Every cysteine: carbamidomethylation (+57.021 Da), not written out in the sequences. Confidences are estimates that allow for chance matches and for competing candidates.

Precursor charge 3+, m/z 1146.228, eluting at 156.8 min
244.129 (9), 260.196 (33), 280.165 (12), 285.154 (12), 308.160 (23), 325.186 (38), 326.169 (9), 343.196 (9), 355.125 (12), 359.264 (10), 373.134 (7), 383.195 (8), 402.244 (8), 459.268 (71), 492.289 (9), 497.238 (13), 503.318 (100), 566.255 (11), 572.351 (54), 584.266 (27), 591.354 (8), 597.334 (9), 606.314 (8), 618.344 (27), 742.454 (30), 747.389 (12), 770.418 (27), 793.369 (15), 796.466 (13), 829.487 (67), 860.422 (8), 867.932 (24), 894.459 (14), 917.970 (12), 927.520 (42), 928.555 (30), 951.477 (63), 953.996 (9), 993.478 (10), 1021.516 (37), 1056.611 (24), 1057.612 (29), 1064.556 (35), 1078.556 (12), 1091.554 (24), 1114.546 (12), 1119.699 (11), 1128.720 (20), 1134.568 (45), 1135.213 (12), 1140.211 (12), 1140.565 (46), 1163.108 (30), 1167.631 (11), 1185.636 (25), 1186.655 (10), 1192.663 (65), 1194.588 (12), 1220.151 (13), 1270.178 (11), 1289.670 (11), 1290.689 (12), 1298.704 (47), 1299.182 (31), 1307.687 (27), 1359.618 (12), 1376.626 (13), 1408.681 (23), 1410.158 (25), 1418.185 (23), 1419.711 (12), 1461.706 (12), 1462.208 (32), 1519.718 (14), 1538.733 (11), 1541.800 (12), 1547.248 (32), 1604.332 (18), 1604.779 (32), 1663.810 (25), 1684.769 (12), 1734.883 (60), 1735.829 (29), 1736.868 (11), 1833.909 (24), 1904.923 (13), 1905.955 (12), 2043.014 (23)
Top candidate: QTIGNS(ph)CGTIGLIHAVANNQDKLGFEDGSVLK (toss-up); else QTIGNSCGT(ph)IGLIHAVANNQDKLGFEDGSVLK (toss-up)
Neutral mass: 3435.662 Da
Interpreted peaks for the leading candidate: y5 503.318 | y11 1192.663 | y9 951.477 | y16 1734.883 | y25^2 1298.704 | b3-H2O 325.186 | y19^2 1021.516 | y10 1064.556 | y2 260.196 | y27^2 1462.208 | y22^2 1163.108 | y6 618.344 | y12 1307.687 | y15 1663.810 | b26^2 1410.158 | y16^2 867.932 | y17 1833.909 | b15-H2O^2 793.369 | y8 894.459 | b5-NH3 497.238 | b23-H3PO4^2 1194.588 | precursor-H2O^3 1140.211 | b16-H2O 1684.769 | internal IGN 285.154 | y7 747.389 | y29-H2O^2 1538.733 | y12-H2O 1289.670 | y24^2 1270.178 | y3 359.264 | b3 343.196 | b3-NH3 326.169 | internal DK 244.129 | b4-NH3 383.195

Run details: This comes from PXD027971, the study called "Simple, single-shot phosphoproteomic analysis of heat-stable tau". Species in the dataset: Macaca mulatta and Rattus norvegicus. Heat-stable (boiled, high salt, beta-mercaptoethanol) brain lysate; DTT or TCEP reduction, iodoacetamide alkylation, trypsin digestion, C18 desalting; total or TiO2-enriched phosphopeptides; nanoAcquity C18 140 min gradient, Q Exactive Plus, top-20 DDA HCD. Recorded for this sample: material: dorsolateral prefrontal cortex; time: 28.6 years of age; age group: aged; extract: heat-stable fraction, total lysate (unenriched). Peptides were produced with trypsin as the protease.